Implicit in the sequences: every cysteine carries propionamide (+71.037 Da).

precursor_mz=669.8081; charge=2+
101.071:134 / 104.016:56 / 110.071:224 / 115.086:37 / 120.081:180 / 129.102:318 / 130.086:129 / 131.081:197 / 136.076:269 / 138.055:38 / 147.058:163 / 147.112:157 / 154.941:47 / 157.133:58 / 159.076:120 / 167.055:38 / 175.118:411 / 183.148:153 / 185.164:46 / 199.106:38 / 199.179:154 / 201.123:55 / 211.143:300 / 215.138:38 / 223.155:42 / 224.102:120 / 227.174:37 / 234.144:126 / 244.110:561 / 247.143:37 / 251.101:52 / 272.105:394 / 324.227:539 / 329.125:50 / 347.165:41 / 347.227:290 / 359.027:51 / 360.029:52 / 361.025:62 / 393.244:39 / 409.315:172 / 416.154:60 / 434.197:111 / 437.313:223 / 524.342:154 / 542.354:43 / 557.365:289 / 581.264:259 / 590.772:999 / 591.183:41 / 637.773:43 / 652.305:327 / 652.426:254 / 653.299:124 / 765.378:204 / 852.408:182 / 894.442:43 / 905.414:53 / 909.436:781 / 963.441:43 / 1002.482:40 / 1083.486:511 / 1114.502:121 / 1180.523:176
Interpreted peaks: 120.081 Imm-F, 131.081 a2, 159.076 b2, 175.118 y1, 201.123 internal SL, 244.110 internal PC-CO, 272.105 internal PC, 329.125 internal PCG, 347.165 y3, 416.154 internal PCGS, 434.197 y4, 581.264 y5, 590.772 y11^2, 652.305 y6, 765.378 y7, 852.408 y8, 905.414 b9, 909.436 y9, 1083.486 y10, 1180.523 y11
ID: SAPCGSLAFSGDR
Confidence in the match: firm
Modifications: only the fixed ones; Formula: C55H87N17O20S; Error: -1.3 ppm; Share of listed intensity explained: 51%; Cleavages seen: 10 of 12; From protein: Microtubule-associated protein 1A (MAP1A, P78559); Protein positions: 2188-2200; Organism: Homo sapiens

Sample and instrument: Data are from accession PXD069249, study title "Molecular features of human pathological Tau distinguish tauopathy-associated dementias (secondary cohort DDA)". Sample origin: Homo sapiens. Brain homogenised, sarkosyl-insoluble fraction isolated, FASP digestion with trypsin, C18 desalting; nanoLC (120 min gradient, C18) on Q Exactive, label-free DDA with HCD. Sample conditions: material: brain tissue, Brodmann area 39; extract: sarkosyl-insoluble fraction; clinical group: corticobasal degeneration. Protein cleavage by trypsin. Fragmentation was carried out by HCD, with Q Exactive HF as the instrument.